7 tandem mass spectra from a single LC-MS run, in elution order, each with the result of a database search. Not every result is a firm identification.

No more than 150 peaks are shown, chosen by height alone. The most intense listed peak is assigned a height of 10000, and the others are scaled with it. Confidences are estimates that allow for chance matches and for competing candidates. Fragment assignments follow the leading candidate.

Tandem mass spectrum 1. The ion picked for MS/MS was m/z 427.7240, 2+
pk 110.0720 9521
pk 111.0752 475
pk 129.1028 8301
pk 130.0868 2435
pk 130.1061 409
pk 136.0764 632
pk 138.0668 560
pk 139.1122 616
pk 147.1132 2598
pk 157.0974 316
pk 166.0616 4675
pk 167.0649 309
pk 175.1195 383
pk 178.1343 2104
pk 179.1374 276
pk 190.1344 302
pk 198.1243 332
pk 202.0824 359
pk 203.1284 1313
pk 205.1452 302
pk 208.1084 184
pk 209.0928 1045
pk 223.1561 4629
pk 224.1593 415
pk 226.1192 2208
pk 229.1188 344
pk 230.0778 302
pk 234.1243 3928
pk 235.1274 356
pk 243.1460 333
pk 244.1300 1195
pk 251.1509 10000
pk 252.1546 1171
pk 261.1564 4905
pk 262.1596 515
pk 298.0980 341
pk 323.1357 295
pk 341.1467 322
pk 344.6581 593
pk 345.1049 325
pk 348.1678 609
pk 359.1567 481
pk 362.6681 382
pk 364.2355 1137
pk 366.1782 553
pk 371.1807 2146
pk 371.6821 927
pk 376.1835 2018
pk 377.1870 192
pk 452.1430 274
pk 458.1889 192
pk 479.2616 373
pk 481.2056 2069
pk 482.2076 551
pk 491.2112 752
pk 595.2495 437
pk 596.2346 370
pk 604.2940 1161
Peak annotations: immonium H at 110.0720, immonium H 13C at 111.0752, a2 at 223.1561, a2 13C at 224.1593, y2-H2O at 230.0778, b2 at 251.1509, b2 13C at 252.1546, y3-NH3 at 359.1567, b3 at 364.2355, y3 at 376.1835, y3 13C at 377.1870, b4 at 479.2616, y4 at 491.2112, y5 at 604.2940
What it could be:
#1 HLLDKND | favoured

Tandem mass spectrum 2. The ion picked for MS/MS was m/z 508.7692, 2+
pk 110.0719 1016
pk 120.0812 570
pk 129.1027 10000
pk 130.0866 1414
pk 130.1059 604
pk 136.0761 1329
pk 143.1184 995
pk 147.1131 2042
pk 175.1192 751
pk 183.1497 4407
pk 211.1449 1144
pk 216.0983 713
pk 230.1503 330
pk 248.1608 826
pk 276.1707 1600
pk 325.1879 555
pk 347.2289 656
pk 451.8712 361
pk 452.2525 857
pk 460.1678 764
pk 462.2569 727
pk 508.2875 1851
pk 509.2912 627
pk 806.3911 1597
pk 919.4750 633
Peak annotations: y1-H2O at 129.1027, y1-NH3 at 130.0866, y1-H2O 13C at 130.1059, y1 at 147.1131, a2 at 183.1497, b2 at 211.1449, int(NT) at 216.0983, y2-H2O at 230.1503, y2 at 248.1608, b3 at 325.1879, y3 at 347.2289, int(NTED) at 460.1678, y4 at 462.2569, y7 at 806.3911, y8 at 919.4750
What it could be:
#1 PLNTEDVTK | secure
Precursor mass error: +5.2 ppm

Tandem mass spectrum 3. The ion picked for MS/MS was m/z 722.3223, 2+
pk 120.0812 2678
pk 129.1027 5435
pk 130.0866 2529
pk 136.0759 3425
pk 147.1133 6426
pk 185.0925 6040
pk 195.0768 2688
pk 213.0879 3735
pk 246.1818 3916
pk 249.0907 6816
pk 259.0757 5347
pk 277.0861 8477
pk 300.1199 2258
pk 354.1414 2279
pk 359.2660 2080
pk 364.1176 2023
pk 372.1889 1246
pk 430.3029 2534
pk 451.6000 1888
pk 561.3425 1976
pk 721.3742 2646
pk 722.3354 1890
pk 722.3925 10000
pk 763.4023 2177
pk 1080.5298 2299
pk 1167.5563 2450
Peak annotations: y1-H2O at 129.1027, y1-NH3 at 130.0866, y1 at 147.1133, b2-CH4SO at 213.0879, y2 at 246.1818, a2 at 249.0907, b2-H2O at 259.0757, b2 at 277.0861, b3-CH4SO at 300.1199, y3 at 359.2660, b3 at 364.1176, y4 at 430.3029, y5 at 561.3425, y7 at 763.4023, y10 at 1080.5298, y11 at 1167.5563
What it could be:
#1 M(ox)ESSTESDMALVK | secure
Precursor mass error: +2.2 ppm
Termini: one end was not made by the enzyme

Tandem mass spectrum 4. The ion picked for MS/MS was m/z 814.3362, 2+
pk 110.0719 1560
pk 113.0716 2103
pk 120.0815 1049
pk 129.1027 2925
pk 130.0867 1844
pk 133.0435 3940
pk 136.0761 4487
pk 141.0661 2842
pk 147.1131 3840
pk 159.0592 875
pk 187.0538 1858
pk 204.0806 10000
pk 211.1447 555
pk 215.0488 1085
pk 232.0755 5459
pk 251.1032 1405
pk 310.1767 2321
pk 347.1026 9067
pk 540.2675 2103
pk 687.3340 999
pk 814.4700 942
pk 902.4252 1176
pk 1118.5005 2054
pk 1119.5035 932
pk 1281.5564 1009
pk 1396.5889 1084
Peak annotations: immonium F at 120.0815, y1-H2O at 129.1027, y1-NH3 at 130.0867, a1 at 133.0435, immonium Y at 136.0761, y1 at 147.1131, a2 at 204.0806, b2 at 232.0755, int(YS) at 251.1032, y2 at 310.1767, b3 at 347.1026, y4 at 540.2675, y5 at 687.3340, y7 at 902.4252, y9 at 1118.5005, y9 13C at 1119.5035, y10 at 1281.5564, y11 at 1396.5889
What it could be:
#1 C(cam)ADYSENTFTEYK | secure
Precursor mass error: +4.3 ppm
Termini: one end was not made by the enzyme

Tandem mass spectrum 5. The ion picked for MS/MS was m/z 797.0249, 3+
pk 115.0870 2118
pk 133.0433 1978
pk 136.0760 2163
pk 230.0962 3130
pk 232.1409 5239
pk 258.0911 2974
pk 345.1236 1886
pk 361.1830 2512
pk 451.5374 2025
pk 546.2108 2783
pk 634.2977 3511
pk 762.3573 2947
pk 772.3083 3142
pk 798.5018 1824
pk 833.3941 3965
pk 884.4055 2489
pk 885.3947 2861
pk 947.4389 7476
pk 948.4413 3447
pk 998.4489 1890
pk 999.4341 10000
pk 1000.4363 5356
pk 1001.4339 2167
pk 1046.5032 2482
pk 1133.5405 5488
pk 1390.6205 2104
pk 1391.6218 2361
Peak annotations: immonium C(cam) at 133.0433, int(PC(cam)-CO) at 230.0962, y2 at 232.1409, int(PC(cam)) at 258.0911, int(PC(cam)S) at 345.1236, y3 at 361.1830, b4 at 546.2108, y5 at 634.2977, y6 at 762.3573, b6 at 772.3083, y7 at 833.3941, b7 at 885.3947, y8 at 947.4389, y8 13C at 948.4413, b8 at 999.4341, b8 13C at 1000.4363, b8 13C2 at 1001.4339, y9 at 1046.5032, y10 at 1133.5405, y12 at 1390.6205, y12 13C at 1391.6218
What it could be:
#1 NC(cam)RN(deam)PELNPC(cam)SVNAQC(cam)IEGR | uncertain
#2 N(deam)C(cam)RNPELNPC(cam)SVNAQC(cam)IEGR | outside chance
The fragments leave the site open.

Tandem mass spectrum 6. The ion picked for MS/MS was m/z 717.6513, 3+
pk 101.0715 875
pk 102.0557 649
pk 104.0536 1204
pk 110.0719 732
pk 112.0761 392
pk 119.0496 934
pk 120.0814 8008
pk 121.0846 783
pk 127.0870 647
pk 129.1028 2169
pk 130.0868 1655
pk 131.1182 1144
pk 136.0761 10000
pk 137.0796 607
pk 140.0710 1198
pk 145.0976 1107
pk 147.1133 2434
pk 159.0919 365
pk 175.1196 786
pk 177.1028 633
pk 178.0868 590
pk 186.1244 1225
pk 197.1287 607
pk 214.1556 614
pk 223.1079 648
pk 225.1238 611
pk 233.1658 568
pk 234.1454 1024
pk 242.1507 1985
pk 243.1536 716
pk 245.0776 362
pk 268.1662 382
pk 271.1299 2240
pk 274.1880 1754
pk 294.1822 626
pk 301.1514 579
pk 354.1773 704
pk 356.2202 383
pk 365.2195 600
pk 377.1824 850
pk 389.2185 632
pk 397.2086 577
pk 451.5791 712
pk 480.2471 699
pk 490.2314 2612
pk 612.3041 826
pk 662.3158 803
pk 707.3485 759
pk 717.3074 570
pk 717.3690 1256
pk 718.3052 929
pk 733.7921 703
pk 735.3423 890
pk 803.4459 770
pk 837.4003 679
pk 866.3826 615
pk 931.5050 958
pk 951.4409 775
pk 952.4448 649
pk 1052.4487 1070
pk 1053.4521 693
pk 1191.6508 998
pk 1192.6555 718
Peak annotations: immonium Q at 101.0715, immonium E at 102.0557, immonium M at 104.0536, immonium F at 120.0814, immonium F 13C at 121.0846, y1-H2O at 129.1028, y1-NH3 at 130.0868, immonium Y at 136.0761, immonium Y 13C at 137.0796, a2 at 145.0976, y1 at 147.1133, int(DE) at 245.0776, y2 at 294.1822, y3 at 365.2195, y4 at 480.2471, a6 at 707.3485, b6 at 735.3423, y7 at 837.4003, b7 at 866.3826, b9 at 1052.4487, b9 13C at 1053.4521
What it could be:
#1 TADRQYMEGFN(deam)DELDAFK | favoured
#2 TADRQYMEGFNDELDAFK isolated at M+1 | outside chance
Either deamidation, or the instrument picked a heavier isotope.

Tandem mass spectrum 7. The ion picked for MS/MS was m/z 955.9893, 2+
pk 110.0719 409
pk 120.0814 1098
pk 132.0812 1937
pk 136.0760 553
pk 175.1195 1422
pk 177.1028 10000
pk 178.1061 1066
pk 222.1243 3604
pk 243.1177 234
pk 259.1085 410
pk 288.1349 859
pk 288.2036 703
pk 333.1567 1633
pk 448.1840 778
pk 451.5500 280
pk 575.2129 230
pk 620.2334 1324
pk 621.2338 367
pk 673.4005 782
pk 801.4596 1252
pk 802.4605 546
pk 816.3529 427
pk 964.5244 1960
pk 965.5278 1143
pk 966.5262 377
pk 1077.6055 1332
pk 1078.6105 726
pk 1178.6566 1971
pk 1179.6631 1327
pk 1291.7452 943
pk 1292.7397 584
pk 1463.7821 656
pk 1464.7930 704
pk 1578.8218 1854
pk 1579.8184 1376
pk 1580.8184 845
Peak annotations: immonium F at 120.0814, immonium Y at 136.0760, y1 at 175.1195, a1 at 177.1028, a1 13C at 178.1061, y2 at 288.2036, b2 at 333.1567, b3 at 448.1840, b5 at 620.2334, b5 13C at 621.2338, y6 at 673.4005, y7 at 801.4596, y7 13C at 802.4605, b7-H2O at 816.3529, y8 at 964.5244, y8 13C at 965.5278, y8 13C2 at 966.5262, y9 at 1077.6055, y9 13C at 1078.6105, y10 at 1178.6566, y10 13C at 1179.6631, y11 at 1291.7452, y11 13C at 1292.7397, y13 at 1463.7821, y13 13C at 1464.7930, y14 at 1578.8218, y14 13C at 1579.8184, y14 13C2 at 1580.8184
What it could be:
#1 (cam)-FQDGDLTLYQSNAILR | favoured

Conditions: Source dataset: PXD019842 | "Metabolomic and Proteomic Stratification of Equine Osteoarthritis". Organism(s): Equus caballus. Conditions of this sample: material: synovial fluid; extract: ProteoMiner depleted. Cleaved with trypsin. Note that the instrument was Q Exactive.